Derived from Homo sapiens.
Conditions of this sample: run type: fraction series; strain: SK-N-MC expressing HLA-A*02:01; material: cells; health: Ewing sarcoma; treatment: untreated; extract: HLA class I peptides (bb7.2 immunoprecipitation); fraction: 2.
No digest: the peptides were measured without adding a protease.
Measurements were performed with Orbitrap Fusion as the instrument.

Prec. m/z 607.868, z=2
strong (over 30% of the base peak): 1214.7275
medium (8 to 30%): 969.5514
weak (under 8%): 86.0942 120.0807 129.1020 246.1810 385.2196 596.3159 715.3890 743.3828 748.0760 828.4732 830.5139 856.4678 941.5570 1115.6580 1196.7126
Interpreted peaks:
120.0807,immonium F
246.1810,y_2
385.2196,b_3
596.3159,b_5
715.3890,a_6
743.3828,b_6
828.4732,a_7
830.5139,y_7
856.4678,b_7
941.5570,a_8
969.5514,b_8
1214.7275,precursor
Likeliest peptide: RLDPNFLLKV
ID confidence: near certain, 99%
Molecular formula: C57H95N15O14
Intensity explained: 93%
Bonds covered: 5 of 9
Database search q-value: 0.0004
Protein's organism: Homo sapiens
Measured neutral mass: 1213.721 Da